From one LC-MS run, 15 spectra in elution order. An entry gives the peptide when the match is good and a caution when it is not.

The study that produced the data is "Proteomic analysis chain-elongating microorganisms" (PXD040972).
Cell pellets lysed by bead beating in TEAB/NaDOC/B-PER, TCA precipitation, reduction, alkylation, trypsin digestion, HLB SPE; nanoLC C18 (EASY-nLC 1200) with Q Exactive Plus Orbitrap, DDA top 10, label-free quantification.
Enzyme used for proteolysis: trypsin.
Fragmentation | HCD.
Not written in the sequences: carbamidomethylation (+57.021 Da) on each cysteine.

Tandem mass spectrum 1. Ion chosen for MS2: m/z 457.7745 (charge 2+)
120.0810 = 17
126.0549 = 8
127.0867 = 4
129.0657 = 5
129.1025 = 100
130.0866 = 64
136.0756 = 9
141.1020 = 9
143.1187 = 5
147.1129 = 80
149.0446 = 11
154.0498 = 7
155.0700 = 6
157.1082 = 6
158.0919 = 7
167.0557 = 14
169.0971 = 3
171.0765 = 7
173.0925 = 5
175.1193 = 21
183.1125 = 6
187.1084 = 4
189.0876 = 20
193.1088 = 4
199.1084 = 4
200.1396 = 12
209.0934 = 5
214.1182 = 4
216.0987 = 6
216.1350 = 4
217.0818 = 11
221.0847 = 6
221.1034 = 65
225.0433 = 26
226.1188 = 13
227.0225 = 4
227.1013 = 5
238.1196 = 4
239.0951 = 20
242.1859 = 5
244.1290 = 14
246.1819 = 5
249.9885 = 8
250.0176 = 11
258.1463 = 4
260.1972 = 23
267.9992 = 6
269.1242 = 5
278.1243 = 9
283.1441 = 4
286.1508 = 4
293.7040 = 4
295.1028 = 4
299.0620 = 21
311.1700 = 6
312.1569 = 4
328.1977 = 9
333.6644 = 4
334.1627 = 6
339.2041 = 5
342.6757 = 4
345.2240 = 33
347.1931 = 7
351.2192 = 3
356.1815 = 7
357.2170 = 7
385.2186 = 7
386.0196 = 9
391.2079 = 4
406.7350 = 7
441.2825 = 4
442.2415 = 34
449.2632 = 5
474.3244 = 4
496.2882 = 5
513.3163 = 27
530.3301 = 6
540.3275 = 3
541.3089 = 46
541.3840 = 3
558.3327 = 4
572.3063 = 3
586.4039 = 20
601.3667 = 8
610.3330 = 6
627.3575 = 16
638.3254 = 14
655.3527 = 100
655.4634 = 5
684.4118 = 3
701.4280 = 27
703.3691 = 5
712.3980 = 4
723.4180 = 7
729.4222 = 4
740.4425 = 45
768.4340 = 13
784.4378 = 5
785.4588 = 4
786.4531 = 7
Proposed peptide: REVGVNLK 99%
Mods: none; Formula: C39H71N13O12; Precursor error: -0.1 ppm; Backbone bonds with an ion: 6 of 7; Precursor neutral mass: 913.534 Da
Matched peaks:
129.1025,y1-H2O+
130.0866,y1-NH3+
147.1129,y1+
242.1859,y2-H2O+
260.1972,y2+
269.1242,b2-NH3+
286.1508,b2+
357.2170,y3-NH3+
385.2186,b3+
442.2415,b4+
449.2632,precursor-NH3++
513.3163,a5+
530.3301,y5+
541.3089,b5+
627.3575,a6+
638.3254,b6-NH3+
655.3527,b6+
740.4425,a7+
768.4340,b7+

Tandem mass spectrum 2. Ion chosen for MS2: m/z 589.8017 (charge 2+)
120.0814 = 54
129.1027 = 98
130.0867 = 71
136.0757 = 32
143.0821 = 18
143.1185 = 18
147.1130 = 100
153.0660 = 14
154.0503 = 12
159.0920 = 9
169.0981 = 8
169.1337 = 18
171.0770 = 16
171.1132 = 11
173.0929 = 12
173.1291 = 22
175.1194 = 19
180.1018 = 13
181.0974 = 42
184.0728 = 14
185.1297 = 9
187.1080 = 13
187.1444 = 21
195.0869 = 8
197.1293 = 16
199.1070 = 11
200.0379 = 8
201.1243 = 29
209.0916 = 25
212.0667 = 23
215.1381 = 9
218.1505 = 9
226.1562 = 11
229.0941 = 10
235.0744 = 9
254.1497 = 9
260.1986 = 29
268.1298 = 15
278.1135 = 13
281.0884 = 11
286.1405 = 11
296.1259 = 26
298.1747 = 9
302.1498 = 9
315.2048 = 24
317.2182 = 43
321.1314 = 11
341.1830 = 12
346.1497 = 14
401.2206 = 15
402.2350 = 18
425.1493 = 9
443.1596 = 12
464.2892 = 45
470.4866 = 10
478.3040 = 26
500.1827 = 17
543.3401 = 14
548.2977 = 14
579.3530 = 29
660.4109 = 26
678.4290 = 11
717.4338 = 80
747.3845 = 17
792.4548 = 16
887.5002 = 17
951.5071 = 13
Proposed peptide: EPSM[+15.9949]GPVFGIK at M+1 99%
Mods: oxidation on M4; Formula: C53H84N12O16S; Backbone bonds with an ion: 7 of 10; Precursor neutral mass: 1177.589 Da (M+1 peak)
Matched peaks:
120.0814,imm. F
129.1027,y1-H2O+
130.0867,y1-NH3+
147.1130,y1+
199.1070,a2+
209.0916,b2-H2O+
254.1497,GPV internal
260.1986,y2+
286.1405,a3+
296.1259,b3-H2O+
317.2182,y3+
401.2206,GPVF internal
443.1596,b4-H2O+
464.2892,y4+
500.1827,b5-H2O+
660.4109,y6+
717.4338,y7+
887.5002,y9-CH4SO+
951.5071,y9+

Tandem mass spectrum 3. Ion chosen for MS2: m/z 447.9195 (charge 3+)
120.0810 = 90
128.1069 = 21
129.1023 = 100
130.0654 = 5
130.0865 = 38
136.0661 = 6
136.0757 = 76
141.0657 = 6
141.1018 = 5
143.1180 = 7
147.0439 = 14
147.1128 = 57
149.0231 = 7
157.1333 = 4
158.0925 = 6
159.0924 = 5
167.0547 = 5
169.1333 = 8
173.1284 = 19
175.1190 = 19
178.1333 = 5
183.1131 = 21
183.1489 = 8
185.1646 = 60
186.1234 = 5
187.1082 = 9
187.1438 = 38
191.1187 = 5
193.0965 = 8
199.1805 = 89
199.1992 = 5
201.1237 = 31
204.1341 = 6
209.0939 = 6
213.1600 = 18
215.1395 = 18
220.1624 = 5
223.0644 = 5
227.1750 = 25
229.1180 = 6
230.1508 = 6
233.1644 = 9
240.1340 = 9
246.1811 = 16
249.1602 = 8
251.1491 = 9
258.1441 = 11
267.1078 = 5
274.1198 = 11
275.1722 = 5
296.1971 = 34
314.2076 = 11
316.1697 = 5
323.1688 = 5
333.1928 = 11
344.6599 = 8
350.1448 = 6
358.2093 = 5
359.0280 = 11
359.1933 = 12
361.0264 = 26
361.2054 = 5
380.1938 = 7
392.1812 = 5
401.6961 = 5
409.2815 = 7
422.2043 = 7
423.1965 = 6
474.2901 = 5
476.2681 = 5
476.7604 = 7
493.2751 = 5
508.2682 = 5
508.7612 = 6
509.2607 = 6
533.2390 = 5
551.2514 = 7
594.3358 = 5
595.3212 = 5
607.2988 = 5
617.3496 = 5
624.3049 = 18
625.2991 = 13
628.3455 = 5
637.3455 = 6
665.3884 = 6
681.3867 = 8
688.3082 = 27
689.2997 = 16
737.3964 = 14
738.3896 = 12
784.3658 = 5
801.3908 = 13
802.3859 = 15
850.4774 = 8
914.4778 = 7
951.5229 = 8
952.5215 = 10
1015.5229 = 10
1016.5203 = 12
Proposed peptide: ILVTLLHEM[+15.9949]Q[+0.9840]K 40%; none of these 60%
Precursor neutral mass: 1340.737 Da
Matched peaks:
129.1023,y1-H2O+
130.0865,y1-NH3+
147.1128,y1+
199.1805,a2+
227.1750,b2+
359.1933,y3-CH4SO+
401.6961,y6++
409.2815,b4-H2O+
423.1965,y3+
476.7604,y8-CH4SO++
508.7612,y8++
509.2607,y8++ iso1
625.2991,y5-CH4SO+
689.2997,y5+
738.3896,y6-CH4SO+
784.3658,y6-H2O+
802.3859,y6+
952.5215,y8-CH4SO+
1016.5203,y8+

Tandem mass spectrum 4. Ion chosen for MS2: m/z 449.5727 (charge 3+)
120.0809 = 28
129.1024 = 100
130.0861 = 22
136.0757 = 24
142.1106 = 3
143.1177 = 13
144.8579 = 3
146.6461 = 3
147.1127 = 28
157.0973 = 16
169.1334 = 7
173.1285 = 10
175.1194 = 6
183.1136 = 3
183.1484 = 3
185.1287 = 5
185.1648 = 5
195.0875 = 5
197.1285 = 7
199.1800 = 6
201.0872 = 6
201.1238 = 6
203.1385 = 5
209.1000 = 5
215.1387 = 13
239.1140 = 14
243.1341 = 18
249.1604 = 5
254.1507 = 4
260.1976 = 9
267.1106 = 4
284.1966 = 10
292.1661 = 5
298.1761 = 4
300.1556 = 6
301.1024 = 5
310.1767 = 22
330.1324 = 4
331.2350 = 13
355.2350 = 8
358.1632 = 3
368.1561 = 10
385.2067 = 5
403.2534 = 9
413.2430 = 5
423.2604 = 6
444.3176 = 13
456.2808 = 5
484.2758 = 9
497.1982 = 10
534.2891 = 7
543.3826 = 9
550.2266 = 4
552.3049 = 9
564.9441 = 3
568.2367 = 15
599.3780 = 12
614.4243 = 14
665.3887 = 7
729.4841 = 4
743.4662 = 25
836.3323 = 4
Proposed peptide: THEEALLEIYK at M+1 99%
Mods: none; Formula: C61H96N14O20; Backbone bonds with an ion: 9 of 10; Precursor neutral mass: 1345.696 Da (M+1 peak)
Matched peaks:
129.1024,y1-H2O+
130.0861,y1-NH3+
136.0757,imm. Y
147.1127,y1+
239.1140,b2+
292.1661,y2-H2O+
310.1767,y2+
330.1324,EEA internal
368.1561,b3+
423.2604,y3+
497.1982,b4+
534.2891,y4-H2O+
550.2266,b5-H2O+
552.3049,y4+
568.2367,b5+
665.3887,y5+

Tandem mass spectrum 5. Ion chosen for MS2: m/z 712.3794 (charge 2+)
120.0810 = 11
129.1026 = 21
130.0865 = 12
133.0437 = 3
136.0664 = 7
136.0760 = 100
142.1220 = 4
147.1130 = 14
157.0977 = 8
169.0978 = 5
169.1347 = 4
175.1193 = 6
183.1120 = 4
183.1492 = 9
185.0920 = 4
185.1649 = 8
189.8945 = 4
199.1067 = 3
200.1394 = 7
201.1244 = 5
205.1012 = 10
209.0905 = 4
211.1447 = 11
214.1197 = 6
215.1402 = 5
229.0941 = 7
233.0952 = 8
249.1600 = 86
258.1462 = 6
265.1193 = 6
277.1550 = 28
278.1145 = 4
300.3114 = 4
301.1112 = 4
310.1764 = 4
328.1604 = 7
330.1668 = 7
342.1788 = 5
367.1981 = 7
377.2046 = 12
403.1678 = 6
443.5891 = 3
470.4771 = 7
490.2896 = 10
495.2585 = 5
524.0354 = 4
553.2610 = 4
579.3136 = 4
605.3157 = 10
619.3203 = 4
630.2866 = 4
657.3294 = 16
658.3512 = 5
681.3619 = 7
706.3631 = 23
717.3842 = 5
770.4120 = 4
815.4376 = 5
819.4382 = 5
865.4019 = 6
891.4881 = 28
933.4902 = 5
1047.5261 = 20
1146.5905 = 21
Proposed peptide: YIVNNITDITEK at M+1 99%
Mods: none; Formula: C63H103N15O22; Backbone bonds with an ion: 9 of 11; Precursor neutral mass: 1422.744 Da (M+1 peak)
Matched peaks:
129.1026,y1-H2O+
130.0865,y1-NH3+
136.0760,imm. Y
147.1130,y1+
214.1197,VN internal
215.1402,IT internal
229.0941,NN internal
249.1600,a2+
258.1462,y2-H2O+
277.1550,b2+
328.1604,VNN internal
330.1668,ITD internal
342.1788,NNI internal
377.2046,y3+
490.2896,y4+
605.3157,y5+
706.3631,y6+
717.3842,b6+
819.4382,y7+
933.4902,y8+
1047.5261,y9+
1146.5905,y10+

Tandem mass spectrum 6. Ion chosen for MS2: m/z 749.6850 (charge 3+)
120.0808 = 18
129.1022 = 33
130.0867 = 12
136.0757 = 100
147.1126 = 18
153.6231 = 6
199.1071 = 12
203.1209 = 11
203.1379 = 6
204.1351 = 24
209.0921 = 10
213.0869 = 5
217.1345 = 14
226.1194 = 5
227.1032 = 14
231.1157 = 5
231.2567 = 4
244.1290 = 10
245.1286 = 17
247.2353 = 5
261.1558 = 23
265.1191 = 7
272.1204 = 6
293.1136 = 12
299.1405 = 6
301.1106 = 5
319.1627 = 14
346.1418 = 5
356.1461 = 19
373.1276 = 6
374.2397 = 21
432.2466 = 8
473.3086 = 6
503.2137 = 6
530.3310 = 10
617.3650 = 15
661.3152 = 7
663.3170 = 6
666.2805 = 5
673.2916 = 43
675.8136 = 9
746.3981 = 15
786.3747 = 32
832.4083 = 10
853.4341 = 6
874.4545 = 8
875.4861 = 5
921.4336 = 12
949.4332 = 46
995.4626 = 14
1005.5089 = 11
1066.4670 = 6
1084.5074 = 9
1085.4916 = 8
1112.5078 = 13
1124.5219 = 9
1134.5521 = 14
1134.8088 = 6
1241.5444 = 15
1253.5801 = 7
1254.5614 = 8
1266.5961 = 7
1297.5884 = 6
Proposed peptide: TREGNDLYYEMQESGVINK at M+1 99%
Mods: none; Formula: C95H148N26O35S; Backbone bonds with an ion: 13 of 18; Precursor neutral mass: 2246.033 Da (M+1 peak)
Matched peaks:
129.1022,y1-H2O+
130.0867,y1-NH3+
136.0757,imm. Y
147.1126,y1+
244.1290,y2-NH3+
261.1558,y2+
265.1191,YE-CO internal
293.1136,YE internal
374.2397,y3+
473.3086,y4+
530.3310,y5+
617.3650,y6+
673.2916,b6+
746.3981,y7+
786.3747,b7+
874.4545,y8+
921.4336,y16-H2O++
949.4332,b8+
1005.5089,y9+
1084.5074,a9+
1112.5078,b9+
1134.5521,y10+
1241.5444,b10+
1297.5884,y11+

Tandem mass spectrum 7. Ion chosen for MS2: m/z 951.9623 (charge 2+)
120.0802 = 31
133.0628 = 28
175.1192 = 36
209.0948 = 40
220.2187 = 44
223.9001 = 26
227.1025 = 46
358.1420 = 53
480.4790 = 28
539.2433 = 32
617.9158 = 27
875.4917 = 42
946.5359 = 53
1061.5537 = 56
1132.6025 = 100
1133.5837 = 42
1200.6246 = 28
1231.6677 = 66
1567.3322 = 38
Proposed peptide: GQEPEMVADASVTQTLAR 90%
Mods: none; Formula: C78H131N23O30S; Precursor error: -2.8 ppm; Backbone bonds with an ion: 6 of 17; Precursor neutral mass: 1901.910 Da
Matched peaks:
175.1192,y1+
209.0948,EP-H2O internal
227.1025,EP internal
358.1420,PEM internal
875.4917,y8+
946.5359,y9+
1061.5537,y10+
1132.6025,y11+
1231.6677,y12+

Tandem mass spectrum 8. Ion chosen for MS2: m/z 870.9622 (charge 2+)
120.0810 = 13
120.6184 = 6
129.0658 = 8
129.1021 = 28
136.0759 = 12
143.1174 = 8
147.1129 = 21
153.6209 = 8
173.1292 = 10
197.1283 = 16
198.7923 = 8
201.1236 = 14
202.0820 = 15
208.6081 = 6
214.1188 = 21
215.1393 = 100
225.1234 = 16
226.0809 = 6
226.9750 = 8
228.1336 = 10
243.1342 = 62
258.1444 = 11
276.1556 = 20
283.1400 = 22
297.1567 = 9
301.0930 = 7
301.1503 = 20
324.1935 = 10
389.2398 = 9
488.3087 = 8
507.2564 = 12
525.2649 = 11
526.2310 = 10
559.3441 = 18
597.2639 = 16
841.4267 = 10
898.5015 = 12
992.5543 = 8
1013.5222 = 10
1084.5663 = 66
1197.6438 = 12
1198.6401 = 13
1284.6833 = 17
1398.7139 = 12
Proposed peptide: EIVNSIADTTHAVLEK at M+1 99%
Mods: none; Formula: C75H126N20O27; Backbone bonds with an ion: 12 of 15; Precursor neutral mass: 1739.910 Da (M+1 peak)
Matched peaks:
129.1021,y1-H2O+
147.1129,y1+
173.1292,SI-CO internal
201.1236,SI internal
202.0820,NS internal
214.1188,VN internal
215.1393,a2+
225.1234,b2-H2O+
243.1342,b2+
258.1444,y2-H2O+
276.1556,y2+
283.1400,VNS-H2O internal
301.1503,VNS internal
324.1935,b3-H2O+
389.2398,y3+
488.3087,y4+
525.2649,b5-H2O+
559.3441,y5+
898.5015,y8+
1013.5222,y9+
1084.5663,y10+
1197.6438,y11+
1198.6401,y11+ iso1
1284.6833,y12+
1398.7139,y13+

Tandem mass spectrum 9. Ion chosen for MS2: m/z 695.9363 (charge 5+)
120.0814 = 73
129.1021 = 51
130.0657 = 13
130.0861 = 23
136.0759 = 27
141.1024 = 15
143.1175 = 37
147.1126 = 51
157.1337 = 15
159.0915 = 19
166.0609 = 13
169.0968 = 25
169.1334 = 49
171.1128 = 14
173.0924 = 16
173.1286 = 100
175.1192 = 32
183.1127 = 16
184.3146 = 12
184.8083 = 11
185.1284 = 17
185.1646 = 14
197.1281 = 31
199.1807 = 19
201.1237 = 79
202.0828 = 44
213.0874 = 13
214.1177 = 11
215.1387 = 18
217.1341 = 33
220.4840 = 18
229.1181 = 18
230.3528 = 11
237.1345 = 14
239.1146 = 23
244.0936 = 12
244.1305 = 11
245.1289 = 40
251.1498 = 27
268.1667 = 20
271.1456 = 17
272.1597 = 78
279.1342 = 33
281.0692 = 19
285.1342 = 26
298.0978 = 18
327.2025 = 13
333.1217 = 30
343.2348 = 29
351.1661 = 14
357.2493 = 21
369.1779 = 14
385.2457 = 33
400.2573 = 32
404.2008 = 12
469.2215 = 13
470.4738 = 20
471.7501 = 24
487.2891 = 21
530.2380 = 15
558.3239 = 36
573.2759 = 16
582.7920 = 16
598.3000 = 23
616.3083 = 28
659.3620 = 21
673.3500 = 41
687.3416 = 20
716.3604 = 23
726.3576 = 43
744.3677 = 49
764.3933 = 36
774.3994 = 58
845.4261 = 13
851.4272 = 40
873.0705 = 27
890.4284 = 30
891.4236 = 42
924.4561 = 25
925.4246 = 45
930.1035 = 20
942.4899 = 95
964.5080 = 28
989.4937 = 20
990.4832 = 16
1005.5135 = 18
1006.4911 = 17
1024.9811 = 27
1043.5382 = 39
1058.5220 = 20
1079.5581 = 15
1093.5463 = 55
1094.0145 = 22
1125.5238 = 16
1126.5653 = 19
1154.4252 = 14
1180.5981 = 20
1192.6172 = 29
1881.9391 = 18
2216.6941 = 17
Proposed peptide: FPVGGTGAGISNMVHTQGWVHCHTPATDASGPVK at M+2 98%
Mods: only the fixed ones; Formula: C151H229N45O46S2; Backbone bonds with an ion: 18 of 33; Precursor neutral mass: 3474.645 Da (M+2 peak)
Matched peaks:
120.0814,imm. F
129.1021,y1-H2O+
130.0861,y1-NH3+
147.1126,y1+
159.0915,imm. W
214.1177,VGG internal
217.1341,a2+
245.1289,b2+
333.1217,SNM internal
343.2348,y3+
400.2573,y4+
469.2215,MVHT internal
471.7501,y10++
487.2891,y5+
558.3239,y6+
598.3000,b7-H2O+
616.3083,b7+
673.3500,y7+
687.3416,b8+
726.3576,b9-H2O+
744.3677,b9+
774.3994,y8+
845.4261,y9+
873.0705,y24+++
942.4899,y10+
990.4832,b20-NH3++
1024.9811,y19++
1043.5382,y11+
1058.5220,b12+
1180.5981,y12+

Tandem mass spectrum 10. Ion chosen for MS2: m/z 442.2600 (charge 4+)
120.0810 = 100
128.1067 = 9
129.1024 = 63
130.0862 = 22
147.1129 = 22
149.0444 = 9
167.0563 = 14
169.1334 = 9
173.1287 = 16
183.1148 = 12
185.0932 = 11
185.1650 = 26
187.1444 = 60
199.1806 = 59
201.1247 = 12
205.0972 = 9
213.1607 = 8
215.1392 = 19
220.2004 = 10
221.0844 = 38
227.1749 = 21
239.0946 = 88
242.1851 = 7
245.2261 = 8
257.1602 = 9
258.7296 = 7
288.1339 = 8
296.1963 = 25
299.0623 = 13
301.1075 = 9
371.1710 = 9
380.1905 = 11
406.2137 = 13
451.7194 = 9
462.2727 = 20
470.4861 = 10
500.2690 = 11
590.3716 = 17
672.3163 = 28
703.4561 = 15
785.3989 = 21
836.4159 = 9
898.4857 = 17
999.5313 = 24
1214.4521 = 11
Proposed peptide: FGTTIETLAKLKPAFK at M+1 90%
Mods: none; Formula: C84H137N19O22; Backbone bonds with an ion: 6 of 15; Precursor neutral mass: 1765.011 Da (M+1 peak)
Matched peaks:
120.0810,imm. F
129.1024,y1-H2O+
130.0862,y1-NH3+
147.1129,y1+
183.1148,y3++
205.0972,b2+
288.1339,b3-H2O+
462.2727,y4+
590.3716,y5+
703.4561,y6+

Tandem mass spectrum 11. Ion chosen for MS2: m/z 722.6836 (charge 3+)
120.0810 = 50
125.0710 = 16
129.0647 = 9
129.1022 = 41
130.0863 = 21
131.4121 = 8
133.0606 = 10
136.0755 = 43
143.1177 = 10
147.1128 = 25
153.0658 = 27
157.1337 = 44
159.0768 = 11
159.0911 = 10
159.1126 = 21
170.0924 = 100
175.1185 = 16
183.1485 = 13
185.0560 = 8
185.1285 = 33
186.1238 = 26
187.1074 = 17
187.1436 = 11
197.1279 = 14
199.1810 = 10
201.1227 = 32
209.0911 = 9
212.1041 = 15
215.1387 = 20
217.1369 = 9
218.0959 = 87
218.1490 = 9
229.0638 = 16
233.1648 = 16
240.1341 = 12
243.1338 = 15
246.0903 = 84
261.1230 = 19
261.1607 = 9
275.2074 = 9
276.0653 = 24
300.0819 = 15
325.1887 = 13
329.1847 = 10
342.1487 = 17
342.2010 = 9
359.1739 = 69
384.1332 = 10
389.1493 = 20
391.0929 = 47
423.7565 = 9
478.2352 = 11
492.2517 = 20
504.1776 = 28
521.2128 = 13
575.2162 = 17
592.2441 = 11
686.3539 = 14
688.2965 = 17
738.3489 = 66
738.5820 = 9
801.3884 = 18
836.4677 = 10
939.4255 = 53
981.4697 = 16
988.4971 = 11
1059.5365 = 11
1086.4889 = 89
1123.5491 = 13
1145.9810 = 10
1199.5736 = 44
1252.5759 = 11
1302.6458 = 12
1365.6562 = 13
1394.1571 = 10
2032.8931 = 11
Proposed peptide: LADCDLIIEAASEDM[+15.9949]N[+0.9840]IKK 65%; none of these 35%
Precursor neutral mass: 2165.029 Da
Matched peaks:
129.1022,y1-H2O+
130.0863,y1-NH3+
147.1128,y1+
157.1337,a2+
185.1285,b2+
275.2074,y2+
575.2162,b5+
688.2965,b6+
801.3884,b7+
981.4697,y8+
988.4971,y9-CH4SO+
1059.5365,y10-CH4SO+
1123.5491,y10+
1252.5759,y11+
1365.6562,y12+

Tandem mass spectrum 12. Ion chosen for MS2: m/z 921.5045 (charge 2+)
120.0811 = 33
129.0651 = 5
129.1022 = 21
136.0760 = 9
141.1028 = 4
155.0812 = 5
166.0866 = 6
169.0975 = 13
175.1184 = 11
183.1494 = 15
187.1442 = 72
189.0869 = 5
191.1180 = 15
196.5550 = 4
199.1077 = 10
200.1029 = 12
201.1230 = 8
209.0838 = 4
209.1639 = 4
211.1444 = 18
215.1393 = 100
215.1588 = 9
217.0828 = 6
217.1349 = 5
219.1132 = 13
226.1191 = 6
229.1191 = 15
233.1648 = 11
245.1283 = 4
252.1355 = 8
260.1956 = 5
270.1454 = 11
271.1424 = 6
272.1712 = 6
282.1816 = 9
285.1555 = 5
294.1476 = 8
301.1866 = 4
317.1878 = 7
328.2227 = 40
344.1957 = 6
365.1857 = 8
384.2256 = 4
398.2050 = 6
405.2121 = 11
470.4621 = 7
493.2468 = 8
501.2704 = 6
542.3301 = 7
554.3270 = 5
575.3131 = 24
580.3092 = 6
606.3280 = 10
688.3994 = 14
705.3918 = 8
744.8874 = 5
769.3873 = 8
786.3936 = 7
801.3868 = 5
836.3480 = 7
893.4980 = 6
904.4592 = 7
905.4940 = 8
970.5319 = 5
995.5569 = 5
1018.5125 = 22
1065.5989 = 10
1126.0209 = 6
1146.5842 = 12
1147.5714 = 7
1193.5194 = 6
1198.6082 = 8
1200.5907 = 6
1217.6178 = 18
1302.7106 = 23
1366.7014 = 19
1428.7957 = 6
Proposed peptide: TIIFPATQSIYLQAM[+15.9949]K at M+1 90%
Mods: oxidation on M15; Formula: C85H137N19O24S; Backbone bonds with an ion: 9 of 15; Precursor neutral mass: 1840.994 Da (M+1 peak)
Matched peaks:
120.0811,imm. F
129.1022,y1-H2O+
136.0760,imm. Y
187.1442,a2+
215.1393,b2+
252.1355,PAT-H2O internal
270.1454,PAT internal
294.1476,y2+
301.1866,y3-CH4SO+
328.2227,b3+
365.1857,y3+
398.2050,PATQ internal
405.2121,YLQ internal
493.2468,y4+
542.3301,y5-CH4SO+
554.3270,b5-H2O+
606.3280,y5+
705.3918,y6-CH4SO+
769.3873,y6+
1198.6082,y10+
1302.7106,y12-CH4SO+
1366.7014,y12+

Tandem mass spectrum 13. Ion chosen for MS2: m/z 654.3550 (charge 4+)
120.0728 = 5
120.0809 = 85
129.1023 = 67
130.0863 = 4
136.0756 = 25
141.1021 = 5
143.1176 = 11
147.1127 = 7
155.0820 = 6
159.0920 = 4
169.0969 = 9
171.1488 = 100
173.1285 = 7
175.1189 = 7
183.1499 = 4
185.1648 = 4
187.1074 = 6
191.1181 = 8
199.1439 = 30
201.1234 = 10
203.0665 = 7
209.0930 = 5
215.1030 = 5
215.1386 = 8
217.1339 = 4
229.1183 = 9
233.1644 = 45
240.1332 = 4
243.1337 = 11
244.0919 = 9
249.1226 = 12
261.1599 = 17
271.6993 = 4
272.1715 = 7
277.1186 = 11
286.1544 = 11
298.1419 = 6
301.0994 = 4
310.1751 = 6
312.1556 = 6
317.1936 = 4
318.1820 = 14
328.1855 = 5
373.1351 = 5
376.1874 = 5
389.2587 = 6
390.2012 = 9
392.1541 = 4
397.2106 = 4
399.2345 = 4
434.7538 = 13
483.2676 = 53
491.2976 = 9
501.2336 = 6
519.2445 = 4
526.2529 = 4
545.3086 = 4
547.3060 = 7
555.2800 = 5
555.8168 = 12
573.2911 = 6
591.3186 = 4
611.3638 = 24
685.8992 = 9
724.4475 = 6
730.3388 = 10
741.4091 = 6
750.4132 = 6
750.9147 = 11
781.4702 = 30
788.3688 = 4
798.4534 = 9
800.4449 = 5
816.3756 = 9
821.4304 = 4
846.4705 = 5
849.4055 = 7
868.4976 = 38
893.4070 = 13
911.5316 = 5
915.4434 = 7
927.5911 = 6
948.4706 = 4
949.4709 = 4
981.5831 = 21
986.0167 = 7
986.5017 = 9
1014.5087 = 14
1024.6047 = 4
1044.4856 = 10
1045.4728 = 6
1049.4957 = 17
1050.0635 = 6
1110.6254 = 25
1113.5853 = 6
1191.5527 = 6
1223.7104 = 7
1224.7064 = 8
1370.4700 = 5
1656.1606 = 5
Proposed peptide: VVDSLKENEVEFIELSGIKPNPR at M+2 99%
Mods: none; Formula: C116H190N30O38; Backbone bonds with an ion: 16 of 22; Precursor neutral mass: 2613.391 Da (M+2 peak)
Matched peaks:
120.0809,imm. F
171.1488,a2+
173.1285,SL-CO internal
175.1189,y1+
187.1074,VD-CO internal
199.1439,b2+
201.1234,SL internal
203.0665,DS internal
215.1030,VD internal
215.1386,IE-CO internal
229.1183,EV internal
243.1337,IE internal
244.0919,EN internal
249.1226,EF-CO internal
261.1599,y7+++
272.1715,y2+
277.1186,EF internal
373.1351,ENE internal
376.1874,VEF internal
390.2012,EFI internal
434.7538,y8++
483.2676,y4+
491.2976,y9++
501.2336,KENE internal
519.2445,EFIE internal
547.3060,y10-NH3++
555.8168,y10++
611.3638,y5+
685.8992,y12++
724.4475,y6+
741.4091,y13-H2O++
750.4132,y13++
750.9147,y13++ iso1
781.4702,y7+
868.4976,y8+
981.5831,y9+
986.0167,y17++
1014.5087,b9+
1050.0635,y18++
1110.6254,y10+
1113.5853,b10+
1223.7104,y11+
1224.7064,y11+ iso1

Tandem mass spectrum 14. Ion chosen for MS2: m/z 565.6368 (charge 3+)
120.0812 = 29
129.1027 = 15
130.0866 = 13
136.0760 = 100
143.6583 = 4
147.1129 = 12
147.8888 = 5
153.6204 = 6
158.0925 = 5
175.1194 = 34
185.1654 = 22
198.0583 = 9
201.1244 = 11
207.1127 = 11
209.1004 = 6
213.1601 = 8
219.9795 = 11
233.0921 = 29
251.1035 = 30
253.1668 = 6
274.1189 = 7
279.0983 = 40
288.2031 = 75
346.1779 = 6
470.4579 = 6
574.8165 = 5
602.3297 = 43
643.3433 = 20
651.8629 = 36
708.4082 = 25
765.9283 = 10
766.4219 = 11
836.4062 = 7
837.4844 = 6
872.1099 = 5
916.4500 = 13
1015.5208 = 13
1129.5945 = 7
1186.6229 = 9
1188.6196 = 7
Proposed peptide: YDIVGSFLRPEEIR at M+1 99%
Mods: none; Formula: C77H120N20O23; Backbone bonds with an ion: 8 of 13; Precursor neutral mass: 1693.889 Da (M+1 peak)
Matched peaks:
120.0812,imm. F
136.0760,imm. Y
158.0925,y1-NH3+
175.1194,y1+
185.1654,IV-CO internal
213.1601,IV internal
251.1035,a2+
279.0983,b2+
288.2031,y2+
574.8165,b10++
602.3297,y10++
643.3433,y5+
651.8629,y11++
708.4082,y12++
765.9283,y13++
1129.5945,y9-NH3+
1186.6229,y10-NH3+

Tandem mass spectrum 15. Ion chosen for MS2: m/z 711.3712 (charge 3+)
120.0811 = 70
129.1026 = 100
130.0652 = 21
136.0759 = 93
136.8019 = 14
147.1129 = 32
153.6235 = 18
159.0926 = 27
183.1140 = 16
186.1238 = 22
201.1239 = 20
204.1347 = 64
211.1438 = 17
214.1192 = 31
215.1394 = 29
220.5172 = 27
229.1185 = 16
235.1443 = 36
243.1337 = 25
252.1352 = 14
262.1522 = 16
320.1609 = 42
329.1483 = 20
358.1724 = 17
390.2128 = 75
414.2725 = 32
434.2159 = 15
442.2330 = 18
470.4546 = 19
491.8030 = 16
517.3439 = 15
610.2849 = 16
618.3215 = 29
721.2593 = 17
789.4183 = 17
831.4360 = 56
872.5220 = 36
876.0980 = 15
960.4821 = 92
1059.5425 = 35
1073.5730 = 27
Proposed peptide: FKGVIEN[+0.9840]GGGVIENVDIWGK 85%; none of these 15%
Mods: deamidation on N7; Formula: C97H150N24O30; Precursor error: -1.5 ppm; Backbone bonds with an ion: 8 of 19; Precursor neutral mass: 2131.092 Da
Matched peaks:
120.0811,imm. F
129.1026,y1-H2O+
147.1129,y1+
159.0926,imm. W
186.1238,y2-H2O+
204.1347,y2+
214.1192,GGV internal
329.1483,NVD internal
390.2128,y3+
442.2330,NVDI internal
618.3215,y5+
789.4183,b7+
831.4360,y7+
960.4821,b10+
1059.5425,b11+
1073.5730,y9+